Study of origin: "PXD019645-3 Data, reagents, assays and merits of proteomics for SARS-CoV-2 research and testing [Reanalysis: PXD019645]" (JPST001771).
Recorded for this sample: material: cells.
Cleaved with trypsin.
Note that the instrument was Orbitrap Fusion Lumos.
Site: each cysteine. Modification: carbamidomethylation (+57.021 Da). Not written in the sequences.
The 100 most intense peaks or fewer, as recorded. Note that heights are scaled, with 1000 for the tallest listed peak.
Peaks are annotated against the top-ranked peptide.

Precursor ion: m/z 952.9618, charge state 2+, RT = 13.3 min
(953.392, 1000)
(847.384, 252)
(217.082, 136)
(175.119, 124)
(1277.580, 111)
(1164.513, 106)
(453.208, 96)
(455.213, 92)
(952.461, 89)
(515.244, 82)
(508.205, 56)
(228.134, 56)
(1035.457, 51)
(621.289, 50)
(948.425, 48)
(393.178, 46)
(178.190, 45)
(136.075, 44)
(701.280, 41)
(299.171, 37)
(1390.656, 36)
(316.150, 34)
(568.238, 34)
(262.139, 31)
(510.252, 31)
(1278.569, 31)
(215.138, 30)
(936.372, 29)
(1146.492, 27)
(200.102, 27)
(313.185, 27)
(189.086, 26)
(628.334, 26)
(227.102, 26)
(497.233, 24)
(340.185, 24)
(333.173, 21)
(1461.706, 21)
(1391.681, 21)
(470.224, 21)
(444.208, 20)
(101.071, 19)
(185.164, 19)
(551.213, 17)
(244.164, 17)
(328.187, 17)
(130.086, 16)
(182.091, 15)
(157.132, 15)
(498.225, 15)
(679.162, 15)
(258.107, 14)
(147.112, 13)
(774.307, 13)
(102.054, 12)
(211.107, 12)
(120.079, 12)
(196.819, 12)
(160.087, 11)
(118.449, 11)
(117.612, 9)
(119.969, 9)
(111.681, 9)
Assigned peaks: y_1+ at 147.11 | y_2+ at 262.14 | y_3+ at 393.18 | y_4+ at 508.21 | y_5+ at 621.29 | y_7+ at 847.38 | y_8+ at 948.43 | y_9+ at 1035.46 | y_10+ at 1164.51 | y_11+ at 1277.58 | y_12+ at 1390.66 | y_13+ at 1461.71 | b_2+ at 217.08 | b_3+ at 316.15 | b_4+ at 444.21 | b_5+ at 515.24 | b_6+ at 628.33 | y_1-NH3+ at 130.09 | y_10-H2O+ at 1146.49 | b_5-H2O+ at 497.23 | b_5-NH3+ at 498.23 | a_2+ at 189.09 | int. QA at 200.10 | int. PE at 227.10 | int. VQ at 228.13 | int. VQA at 299.17 | int. QAI at 313.19 | int. PEL at 340.19 | int. PELD at 455.21 | int. PELDMD at 701.28 | Imm-Q at 101.07 | Imm-E at 102.05
Candidates:
1) SEVQAIIESTPELDMDK | 0.99
Mods: none | Formula: C80H133N19O32S | Theoretical neutral mass: 1903.9085 Da | Mass error: +0.3 ppm | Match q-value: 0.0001 | Observed mass: 1903.909 Da